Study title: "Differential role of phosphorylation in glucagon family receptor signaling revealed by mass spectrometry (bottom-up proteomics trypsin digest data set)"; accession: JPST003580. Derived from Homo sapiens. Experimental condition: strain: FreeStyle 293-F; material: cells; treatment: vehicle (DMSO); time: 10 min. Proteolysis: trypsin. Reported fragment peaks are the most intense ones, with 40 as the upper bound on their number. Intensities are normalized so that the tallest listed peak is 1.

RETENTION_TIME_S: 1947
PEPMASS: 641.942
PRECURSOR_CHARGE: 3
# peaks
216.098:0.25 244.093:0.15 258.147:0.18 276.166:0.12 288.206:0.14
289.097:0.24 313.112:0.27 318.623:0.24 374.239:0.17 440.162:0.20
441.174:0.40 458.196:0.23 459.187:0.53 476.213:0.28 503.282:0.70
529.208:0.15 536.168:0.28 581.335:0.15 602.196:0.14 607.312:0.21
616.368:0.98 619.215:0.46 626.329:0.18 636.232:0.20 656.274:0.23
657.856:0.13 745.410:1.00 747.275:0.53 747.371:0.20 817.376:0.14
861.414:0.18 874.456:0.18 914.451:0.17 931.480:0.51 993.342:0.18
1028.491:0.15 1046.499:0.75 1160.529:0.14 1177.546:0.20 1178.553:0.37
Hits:
#1 (cam)-DASQC(cam)QMDGEEIEVQK [leaning, 75%]
#2 something unlisted [doubtful, 25%]
Marked peaks: 216.10 is a_2, 244.09 is b_2, 258.15 is y_2-NH3, 289.10 is int QC(cam), 313.11 is b_3-H2O, 374.24 is y_3, 441.17 is b_4-H2O, 459.19 is b_4, 503.28 is y_4, 602.20 is b_5-NH3, 616.37 is y_5, 619.22 is b_5, 745.41 is y_6, 747.28 is b_6, 874.46 is y_7, 914.45 is y_8-NH3, 931.48 is y_8, 993.34 is b_8, 1028.49 is y_9-H2O, 1046.50 is y_9, 1160.53 is y_10-NH3, 1177.55 is y_10